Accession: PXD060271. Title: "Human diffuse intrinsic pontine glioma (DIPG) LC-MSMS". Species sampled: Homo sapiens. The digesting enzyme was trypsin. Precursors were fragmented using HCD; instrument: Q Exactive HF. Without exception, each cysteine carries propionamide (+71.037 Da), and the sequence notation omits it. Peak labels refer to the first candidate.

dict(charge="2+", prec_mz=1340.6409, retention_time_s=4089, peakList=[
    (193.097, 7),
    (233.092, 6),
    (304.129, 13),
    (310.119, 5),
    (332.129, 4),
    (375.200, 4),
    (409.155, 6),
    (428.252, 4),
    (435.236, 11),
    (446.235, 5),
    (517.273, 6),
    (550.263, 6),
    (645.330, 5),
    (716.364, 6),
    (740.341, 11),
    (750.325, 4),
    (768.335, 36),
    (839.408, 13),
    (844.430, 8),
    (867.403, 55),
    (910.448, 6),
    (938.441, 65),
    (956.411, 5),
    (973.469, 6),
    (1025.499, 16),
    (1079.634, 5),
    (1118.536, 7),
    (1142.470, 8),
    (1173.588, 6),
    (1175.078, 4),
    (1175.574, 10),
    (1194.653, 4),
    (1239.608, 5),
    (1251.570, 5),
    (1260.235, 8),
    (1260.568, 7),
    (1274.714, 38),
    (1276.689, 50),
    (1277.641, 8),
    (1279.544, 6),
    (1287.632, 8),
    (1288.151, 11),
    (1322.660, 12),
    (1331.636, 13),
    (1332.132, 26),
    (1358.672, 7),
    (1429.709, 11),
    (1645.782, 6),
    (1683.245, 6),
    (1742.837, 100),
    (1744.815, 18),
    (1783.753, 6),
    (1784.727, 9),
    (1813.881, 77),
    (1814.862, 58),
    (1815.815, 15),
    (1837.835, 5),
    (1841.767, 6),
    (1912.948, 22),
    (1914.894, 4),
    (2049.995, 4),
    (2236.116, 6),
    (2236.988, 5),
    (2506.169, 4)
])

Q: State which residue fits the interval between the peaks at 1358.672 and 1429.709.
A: Taking the difference yields 71.037, in agreement with alanine (A), residue mass 71.037.

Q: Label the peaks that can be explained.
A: a3 (304.129) | b3 (332.129) | y3 (375.200) | y4 (446.235) | y5 (517.273) | y6 (645.330) | y7 (716.364) | a7 (740.341) | b7-H2O (750.325) | b7 (768.335) | a8 (839.408) | y8 (844.430) | b8 (867.403) | a9 (910.448) | b9 (938.441) | y9 (973.469) | y20^2+ (1025.499) | y22^2+ (1118.536) | y11 (1173.588) | y23^2+ (1175.078) | y23^2+ M+1 (1175.574) | y24^2+ (1239.608) | b12 (1251.570) | y12 (1287.632) | precursor-H2O^2+ (1331.636) | precursor-NH3^2+ (1332.132) | y13 (1358.672) | y14 (1429.709) | y16 (1645.782) | y17 (1742.837) | y18 (1813.881) | y19 (1912.948) | y20 (2049.995) | b25 (2506.169)

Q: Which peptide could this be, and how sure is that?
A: MAEIGEHVAPSEAANSLEQAQAAAER (confidence 99%)

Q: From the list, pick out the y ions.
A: y3, y4, y5, y6, y7, y8, y9, y11, y12, y13, y14, y16, y17, y18, y19, y20, y22, y23 and y24.

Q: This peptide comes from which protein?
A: Multifunctional protein CAD (CAD, P27708), residues 522 to 547.

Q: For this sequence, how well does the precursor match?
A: Taking 1340.6352 as the calculated m/z, the error equals +4.2 ppm.